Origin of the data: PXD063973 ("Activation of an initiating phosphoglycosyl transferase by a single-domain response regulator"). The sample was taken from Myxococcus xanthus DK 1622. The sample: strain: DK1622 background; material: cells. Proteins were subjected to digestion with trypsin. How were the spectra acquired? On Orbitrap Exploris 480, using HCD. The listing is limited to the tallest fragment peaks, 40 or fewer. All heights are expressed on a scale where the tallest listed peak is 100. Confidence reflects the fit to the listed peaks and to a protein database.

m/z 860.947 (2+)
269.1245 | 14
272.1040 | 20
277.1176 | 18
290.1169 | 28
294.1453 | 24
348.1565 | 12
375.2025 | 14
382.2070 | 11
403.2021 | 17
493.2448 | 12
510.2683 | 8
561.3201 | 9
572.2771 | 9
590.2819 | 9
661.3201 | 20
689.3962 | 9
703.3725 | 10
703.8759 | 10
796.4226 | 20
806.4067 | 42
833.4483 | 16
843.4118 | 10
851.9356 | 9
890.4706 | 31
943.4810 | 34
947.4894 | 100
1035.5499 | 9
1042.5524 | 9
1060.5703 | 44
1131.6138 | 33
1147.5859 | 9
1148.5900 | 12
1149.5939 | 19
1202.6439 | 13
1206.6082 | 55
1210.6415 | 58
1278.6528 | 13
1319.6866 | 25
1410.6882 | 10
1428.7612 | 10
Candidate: ELFEAALGGGSGATAITR
ID confidence: 45%
Other possibilities: ELFEAALGGGSGATALTR, probability 45%
I/L variants: identical fragment masses.
Fragment assignments, taking the likeliest candidate:
348.1565  int. FEA
572.2771  b5-18
590.2819  b5
661.3201  b6
689.3962  y7
796.4226  y17^2
833.4483  y9
851.9356  p-18^2
890.4706  y10
947.4894  y11
1060.5703  y12
1131.6138  y13
1202.6439  y14